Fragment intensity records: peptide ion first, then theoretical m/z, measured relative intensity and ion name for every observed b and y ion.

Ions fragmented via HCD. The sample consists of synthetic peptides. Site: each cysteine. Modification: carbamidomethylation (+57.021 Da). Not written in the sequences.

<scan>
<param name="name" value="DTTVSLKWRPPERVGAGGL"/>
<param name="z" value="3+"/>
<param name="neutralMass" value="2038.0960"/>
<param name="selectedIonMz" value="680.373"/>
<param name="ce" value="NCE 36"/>
<masses>811.960 912.018 861.494 711.902 647.854 768.444 132.102 952.521 217.082 318.130 554.815 629.373 544.298 189.123 476.764 246.145 417.198 954.508</masses>
<heights>1.00 0.35 0.34 0.29 0.25 0.23 0.19 0.18 0.17 0.07 0.05 0.05 0.04 0.03 0.03 0.02 0.02 0.02</heights>
<label>"y15++" "y17++" "y16++" "y13++" "y12++" "y14++" "y1" "y10" "b2" "b3" "y11++" "y7" "b9++" "y2" "y10++" "y3" "b4" "b18++"</label>
</scan>

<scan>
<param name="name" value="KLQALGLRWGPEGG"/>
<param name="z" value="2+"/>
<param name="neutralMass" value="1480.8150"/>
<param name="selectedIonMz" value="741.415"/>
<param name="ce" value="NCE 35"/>
<masses>928.464 1112.585 1240.643 1041.548 1353.727 242.186 359.156 370.245 758.358 441.282 416.178 871.442 554.366 602.257 675.388 880.573 133.061 611.388 1123.673 703.899 262.103 562.340 1066.652</masses>
<heights>1.00 0.83 0.69 0.62 0.33 0.27 0.27 0.22 0.20 0.17 0.16 0.16 0.14 0.12 0.09 0.08 0.05 0.05 0.05 0.03 0.02 0.02 0.02</heights>
<label>"y9" "y11" "y12" "y10" "y13" "b2" "y4" "b3" "y7" "b4" "y5" "y8" "b5" "y6" "b12++" "b8" "y2" "b6" "b10" "b13++" "y3" "b10++" "b9"</label>
</scan>

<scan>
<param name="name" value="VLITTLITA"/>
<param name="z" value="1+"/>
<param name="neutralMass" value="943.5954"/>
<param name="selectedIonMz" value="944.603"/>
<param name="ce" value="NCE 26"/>
<masses>641.423 528.339 754.507 427.292 326.244 213.160 855.555 304.187 191.103</masses>
<heights>1.00 0.72 0.26 0.22 0.17 0.16 0.10 0.04 0.03</heights>
<label>"b6" "b5" "b7" "b4" "b3" "b2" "b8" "y3" "y2"</label>
</scan>